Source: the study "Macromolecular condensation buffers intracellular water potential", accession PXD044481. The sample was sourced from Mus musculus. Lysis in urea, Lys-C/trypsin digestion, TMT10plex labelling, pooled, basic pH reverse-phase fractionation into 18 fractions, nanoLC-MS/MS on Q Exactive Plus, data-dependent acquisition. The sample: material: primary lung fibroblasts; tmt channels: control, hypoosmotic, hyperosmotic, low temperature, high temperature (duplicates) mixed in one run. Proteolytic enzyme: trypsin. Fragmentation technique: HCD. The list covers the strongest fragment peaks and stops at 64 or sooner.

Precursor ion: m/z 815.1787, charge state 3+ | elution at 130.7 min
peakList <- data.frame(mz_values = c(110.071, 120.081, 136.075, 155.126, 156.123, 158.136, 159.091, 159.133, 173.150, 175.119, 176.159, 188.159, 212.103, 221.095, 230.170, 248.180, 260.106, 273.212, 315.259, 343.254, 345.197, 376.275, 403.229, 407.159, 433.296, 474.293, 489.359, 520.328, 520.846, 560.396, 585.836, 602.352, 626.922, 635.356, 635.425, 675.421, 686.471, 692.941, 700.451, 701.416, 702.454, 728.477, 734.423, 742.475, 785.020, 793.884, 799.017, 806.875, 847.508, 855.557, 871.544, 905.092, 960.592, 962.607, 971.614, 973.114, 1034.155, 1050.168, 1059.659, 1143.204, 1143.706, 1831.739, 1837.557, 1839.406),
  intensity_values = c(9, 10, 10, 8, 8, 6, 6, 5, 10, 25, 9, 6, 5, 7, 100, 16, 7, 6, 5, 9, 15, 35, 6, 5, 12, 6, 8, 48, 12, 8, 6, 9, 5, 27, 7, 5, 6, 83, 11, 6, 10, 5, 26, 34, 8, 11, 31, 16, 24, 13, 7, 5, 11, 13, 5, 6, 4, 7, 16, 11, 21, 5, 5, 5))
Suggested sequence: [+229.1629]-DK[+229.1629]PLK[+229.1629]DVIIVDSGK[+229.1629] (prob. 0.99)
Modified residues: a TMT 6/10/11-plex tag on the N-terminus, a TMT 6/10/11-plex tag on K2, a TMT 6/10/11-plex tag on K5 and a TMT 6/10/11-plex tag on K14 | Calculated mass: 2442.5233 Da | Precursor mass error: -3.7 ppm | Share of listed intensity explained: 61% | Backbone bonds with an ion: 11 of 13 | Taxon: Mus musculus | Observed mass: 2442.514 Da
Identified fragments:
  376.275 y1+
  433.296 y2+
  520.328 y3+
  635.356 y4+
  734.423 y5+
  847.508 y6+
  960.592 y7+
  1059.659 y8+
  871.544 y12++
  1050.168 y13++
  700.451 y13+++
  345.197 b1+
  702.454 b2+
  635.425 b5++
  692.941 b6++
  742.475 b7++
  799.017 b8++
  855.557 b9++
  905.092 b10++
  962.607 b11++
  230.170 tag ion